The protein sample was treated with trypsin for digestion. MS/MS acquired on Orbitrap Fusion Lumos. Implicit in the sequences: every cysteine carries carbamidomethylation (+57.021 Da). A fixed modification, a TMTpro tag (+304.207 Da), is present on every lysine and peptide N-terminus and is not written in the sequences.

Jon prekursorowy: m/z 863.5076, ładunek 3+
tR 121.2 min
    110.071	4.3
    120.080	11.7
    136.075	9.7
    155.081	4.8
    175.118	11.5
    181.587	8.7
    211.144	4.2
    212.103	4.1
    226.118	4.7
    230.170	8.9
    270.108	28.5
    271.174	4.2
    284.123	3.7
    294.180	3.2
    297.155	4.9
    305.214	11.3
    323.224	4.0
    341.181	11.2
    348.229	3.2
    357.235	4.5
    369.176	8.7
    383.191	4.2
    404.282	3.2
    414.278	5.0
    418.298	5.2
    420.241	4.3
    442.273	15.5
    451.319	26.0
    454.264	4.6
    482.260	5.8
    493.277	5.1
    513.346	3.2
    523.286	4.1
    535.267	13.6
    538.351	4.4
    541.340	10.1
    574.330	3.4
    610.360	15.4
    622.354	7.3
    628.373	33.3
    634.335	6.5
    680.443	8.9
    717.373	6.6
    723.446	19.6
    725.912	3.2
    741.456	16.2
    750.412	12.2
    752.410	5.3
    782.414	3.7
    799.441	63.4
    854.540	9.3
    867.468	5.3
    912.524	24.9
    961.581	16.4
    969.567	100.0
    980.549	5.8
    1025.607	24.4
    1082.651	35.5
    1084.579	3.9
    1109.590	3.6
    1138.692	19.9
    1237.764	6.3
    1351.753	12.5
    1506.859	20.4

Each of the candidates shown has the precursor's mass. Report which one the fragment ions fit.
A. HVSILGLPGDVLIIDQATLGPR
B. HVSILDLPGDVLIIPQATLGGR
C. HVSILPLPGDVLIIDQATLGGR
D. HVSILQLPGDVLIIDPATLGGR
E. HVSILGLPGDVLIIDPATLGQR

Candidate B: HVSILDLPGDVLIIPQATLGGR. How many b and y ions match? 7 for A, 18 for B, 8 for C, 8 for D and 8 for E.

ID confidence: confident, 99%
Fragment matches:
110.071,imm(H)
155.081,internal-PG
175.118,y1
211.144,internal-LP
226.118,internal-PQ
270.108,internal-PGD
271.174,b2²⁺
297.155,internal-PQA
305.214,whole tag
369.176,internal-PGDV
383.191,internal-DLPG
414.278,a1
442.273,b1
482.260,internal-PGDVL
513.346,a2
541.340,b2
574.330,y6
610.360,b3-H2O
628.373,b3
723.446,b4-H2O
725.912,b11²⁺
741.456,b4
782.414,y8-NH3
799.441,y8
854.540,b5
912.524,y9
969.567,b6
1025.607,y10
1082.651,b7
1138.692,y11
1237.764,y12
1351.753,b10
1506.859,y15